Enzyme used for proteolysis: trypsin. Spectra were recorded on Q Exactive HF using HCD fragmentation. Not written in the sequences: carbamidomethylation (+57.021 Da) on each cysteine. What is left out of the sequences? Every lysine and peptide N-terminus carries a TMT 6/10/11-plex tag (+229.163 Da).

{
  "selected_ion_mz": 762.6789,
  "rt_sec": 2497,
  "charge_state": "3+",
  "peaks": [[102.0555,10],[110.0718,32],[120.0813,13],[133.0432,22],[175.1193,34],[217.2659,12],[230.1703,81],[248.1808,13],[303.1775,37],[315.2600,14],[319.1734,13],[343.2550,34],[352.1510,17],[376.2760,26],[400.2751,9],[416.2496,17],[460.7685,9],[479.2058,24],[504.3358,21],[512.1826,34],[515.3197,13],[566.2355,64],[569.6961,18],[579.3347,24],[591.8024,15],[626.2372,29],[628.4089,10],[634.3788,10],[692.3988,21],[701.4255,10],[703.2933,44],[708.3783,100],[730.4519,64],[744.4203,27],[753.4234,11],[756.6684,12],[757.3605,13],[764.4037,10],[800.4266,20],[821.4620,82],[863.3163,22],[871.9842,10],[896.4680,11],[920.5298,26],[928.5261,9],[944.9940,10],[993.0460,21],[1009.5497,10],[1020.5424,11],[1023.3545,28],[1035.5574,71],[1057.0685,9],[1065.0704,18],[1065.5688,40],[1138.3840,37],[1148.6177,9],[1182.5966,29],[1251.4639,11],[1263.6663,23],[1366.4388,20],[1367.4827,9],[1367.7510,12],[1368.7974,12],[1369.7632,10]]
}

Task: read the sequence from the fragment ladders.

Neutral mass 2285.015 Da (precursor m/z 762.6789, 3+).

Here is the y series, read from the C-terminus and starting from water plus a proton (19.018):
y1 175.1193: +156.1015 = R
y3 319.1734: +144.0541 = a gap consistent with G + S
y4 479.2058: +160.0324 = C(+57.02)
y5 566.2355: +87.0297 = S
y6 703.2933: +137.0578 = H
y8 1023.3545: +320.0612 = a mass that would fit C(+57.02) + C(+57.02)
y9 1138.3840: +115.0295 = D
y10 1251.4639: +113.0799 = L/I
From the end of the y ladder to the whole peptide (MH+): 1034.56 = a gap of unknown composition

b ladder, read from the N-terminal end, beginning with a proton (1.007):
b? 579.3347: +578.3274 = a gap of unknown composition
b? 708.3783: +129.0436 = E
b? 821.4620: +113.0837 = L/I
b? 920.5298: +99.0678 = V
b? 1035.5574: +115.0276 = D
b? 1263.6663: +228.1089 = a gap consistent with D + L/I, or E + V, or M + P

What the steps support is [578.3274]ELVDLD[320.0612]HSC[144.0541]R; they leave the rest open. Leu and Ile weigh the same, so both are written L.

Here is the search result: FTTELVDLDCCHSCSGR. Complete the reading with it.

The gap of 578.3274 is [TMT6plex]-FTT, calculated 578.327.
The gap of 320.0612 is C[Carbamidomethyl]C[Carbamidomethyl], calculated 320.061.
The gap of 144.0541 is SG, calculated 144.053.
The whole peptide comes to 2285.008 Da, against 2285.015 measured.

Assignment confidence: very high
Fragment annotation:
102.06 imm(E)
110.07 imm(H)
120.08 imm(F)
133.04 imm(C(cam))
175.12 y1
230.17 intact tag
319.17 y3
352.15 y6++
479.21 y4
512.18 y8++
566.24 y5
569.70 y9++
579.33 b3
626.24 y10++
703.29 y6
708.38 b4
756.67 p-H2O+++
821.46 b5
920.53 b6
1023.35 y8
1035.56 b7
1138.38 y9
1251.46 y10
1263.67 b9